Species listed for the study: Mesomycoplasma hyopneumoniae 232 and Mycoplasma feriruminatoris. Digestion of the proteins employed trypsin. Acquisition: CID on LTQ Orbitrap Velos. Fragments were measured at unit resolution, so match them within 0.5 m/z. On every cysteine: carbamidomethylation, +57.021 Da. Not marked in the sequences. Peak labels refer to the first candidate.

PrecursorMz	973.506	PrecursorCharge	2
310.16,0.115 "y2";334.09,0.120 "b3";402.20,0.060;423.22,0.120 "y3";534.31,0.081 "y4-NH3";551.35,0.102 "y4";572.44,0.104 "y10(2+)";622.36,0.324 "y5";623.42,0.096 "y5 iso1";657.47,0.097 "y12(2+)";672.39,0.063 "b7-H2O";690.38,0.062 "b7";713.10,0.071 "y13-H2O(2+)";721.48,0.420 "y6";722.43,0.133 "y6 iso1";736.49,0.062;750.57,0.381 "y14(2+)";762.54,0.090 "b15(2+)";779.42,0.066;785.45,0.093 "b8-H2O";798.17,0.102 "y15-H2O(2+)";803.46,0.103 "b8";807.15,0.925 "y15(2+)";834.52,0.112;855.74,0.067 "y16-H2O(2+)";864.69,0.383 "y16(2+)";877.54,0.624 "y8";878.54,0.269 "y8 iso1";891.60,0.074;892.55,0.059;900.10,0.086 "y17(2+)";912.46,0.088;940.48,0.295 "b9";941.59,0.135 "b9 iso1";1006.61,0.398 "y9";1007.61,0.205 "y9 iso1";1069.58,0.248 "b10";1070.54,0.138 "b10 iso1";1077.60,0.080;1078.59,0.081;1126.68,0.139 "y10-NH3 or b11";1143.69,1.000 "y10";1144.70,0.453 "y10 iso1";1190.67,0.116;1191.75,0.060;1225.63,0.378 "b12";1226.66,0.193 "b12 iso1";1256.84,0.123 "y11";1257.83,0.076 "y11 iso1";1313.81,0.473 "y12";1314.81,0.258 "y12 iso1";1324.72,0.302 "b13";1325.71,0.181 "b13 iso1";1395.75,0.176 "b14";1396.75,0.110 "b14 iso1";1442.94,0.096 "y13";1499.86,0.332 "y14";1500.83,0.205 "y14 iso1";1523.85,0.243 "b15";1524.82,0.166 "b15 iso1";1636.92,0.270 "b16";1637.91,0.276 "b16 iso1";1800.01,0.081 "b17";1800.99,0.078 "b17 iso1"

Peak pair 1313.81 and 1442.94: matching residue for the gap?
The gap is 129.13, which matches glutamate (E), residue mass 129.04.

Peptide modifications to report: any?
None to report.

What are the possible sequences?
#1 FADIGEGLHEGVVAQIYK - very strong

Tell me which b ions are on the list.
b3, b7, b8, b9, b10, b12, b13, b14, b15, b16 and b17.